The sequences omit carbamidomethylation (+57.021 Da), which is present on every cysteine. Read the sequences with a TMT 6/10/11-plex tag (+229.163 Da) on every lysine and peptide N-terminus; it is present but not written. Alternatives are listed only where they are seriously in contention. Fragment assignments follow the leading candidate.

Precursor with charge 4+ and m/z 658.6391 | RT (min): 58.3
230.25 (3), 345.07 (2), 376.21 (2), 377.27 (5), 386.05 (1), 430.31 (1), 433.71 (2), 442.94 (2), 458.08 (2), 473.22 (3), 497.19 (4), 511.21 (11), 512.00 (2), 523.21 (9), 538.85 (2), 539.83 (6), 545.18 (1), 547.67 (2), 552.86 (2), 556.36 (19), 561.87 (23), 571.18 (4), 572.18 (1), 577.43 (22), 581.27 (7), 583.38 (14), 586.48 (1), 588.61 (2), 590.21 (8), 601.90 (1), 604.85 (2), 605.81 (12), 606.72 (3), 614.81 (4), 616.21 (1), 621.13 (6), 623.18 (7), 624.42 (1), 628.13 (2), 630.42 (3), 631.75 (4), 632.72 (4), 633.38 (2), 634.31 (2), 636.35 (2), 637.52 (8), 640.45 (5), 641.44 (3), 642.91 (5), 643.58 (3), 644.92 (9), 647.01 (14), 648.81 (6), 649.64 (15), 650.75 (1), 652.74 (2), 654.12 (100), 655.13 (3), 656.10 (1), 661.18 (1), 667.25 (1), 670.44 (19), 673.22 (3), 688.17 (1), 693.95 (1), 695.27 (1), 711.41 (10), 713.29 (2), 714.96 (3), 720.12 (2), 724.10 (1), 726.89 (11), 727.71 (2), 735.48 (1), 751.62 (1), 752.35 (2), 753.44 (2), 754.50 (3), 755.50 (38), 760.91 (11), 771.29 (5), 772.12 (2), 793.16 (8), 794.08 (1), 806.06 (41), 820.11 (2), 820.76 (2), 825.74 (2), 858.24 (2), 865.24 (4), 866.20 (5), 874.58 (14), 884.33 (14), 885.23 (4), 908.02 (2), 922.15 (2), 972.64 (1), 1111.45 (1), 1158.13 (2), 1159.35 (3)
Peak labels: 473.22 = y2 +PK; 556.36 = y8 2+; 605.81 = y9 2+ +V; 726.89 = y11 2+ +LE; 755.50 = y12 2+ +G; 806.06 = y13 2+ +T; 874.58 = y14 2+ +H; 583.38 = y14 3+; 884.33 = b6; 511.21 = b7 2+ +H; 561.87 = b8 2+ +T; 647.01 = b10 2+ +GL; 711.41 = b11 2+ +E; 760.91 = b12 2+ +V; 754.50 = b5-NH3; 670.44 = b4 or y10 2+; 654.12 = p-H2O 4+; 885.23 = b6 iso1
Possible identities:
1. NVQVTLHTGLEVPTNLGRPK (confidence 99%)
Modified residues: only the fixed ones
Molecular formula: C111[13C]8H201N31[15N]2O33
Theoretical neutral mass: 2630.5274 Da
Matched intensity: 57%
Backbone bonds with an ion: 8 of 19
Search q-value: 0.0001
Source protein: Tripartite motif-containing protein 67 (Trim67, Q505D9)
Species: Mus musculus
Precursor neutral mass: 2630.527 Da
Order taken from the database: N1-L6, P13-R18, P19-K20

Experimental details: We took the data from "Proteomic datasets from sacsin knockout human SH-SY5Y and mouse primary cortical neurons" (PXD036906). Derived from Mus musculus. The protein sample was treated with trypsin for digestion. The technique used to fragment the peptides was CID. Fragment m/z values are accurate only to about 0.5.